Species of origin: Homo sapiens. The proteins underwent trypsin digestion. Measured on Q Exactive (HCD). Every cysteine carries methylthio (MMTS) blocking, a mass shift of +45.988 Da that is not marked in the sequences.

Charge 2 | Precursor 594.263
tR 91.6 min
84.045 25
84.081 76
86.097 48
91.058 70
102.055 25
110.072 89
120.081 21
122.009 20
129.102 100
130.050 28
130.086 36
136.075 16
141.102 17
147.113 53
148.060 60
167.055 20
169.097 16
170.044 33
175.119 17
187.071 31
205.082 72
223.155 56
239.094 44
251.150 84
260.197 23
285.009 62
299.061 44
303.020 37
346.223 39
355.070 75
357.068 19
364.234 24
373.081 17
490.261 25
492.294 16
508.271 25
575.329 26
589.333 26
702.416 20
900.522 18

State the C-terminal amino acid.
It is glutamate (E).

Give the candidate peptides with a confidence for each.
* HLIQTPSGCGE (99%)

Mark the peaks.
148.06 = y1; 205.08 = y2; 251.15 = b2; 364.23 = b3; 492.29 = b4; 130.05 = y1-H2O; 187.07 = y2-H2O; 346.22 = b3-H2O; 575.33 = b5-H2O; 223.16 = a2; 84.05 = imm(E-H2O); 86.10 = imm(L/I); 102.06 = imm(E); 110.07 = imm(H)

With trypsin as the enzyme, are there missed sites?
No, none.

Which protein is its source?
Complement C3 (C3, Q2UVX4, Bos taurus), residues 1001 to 1011.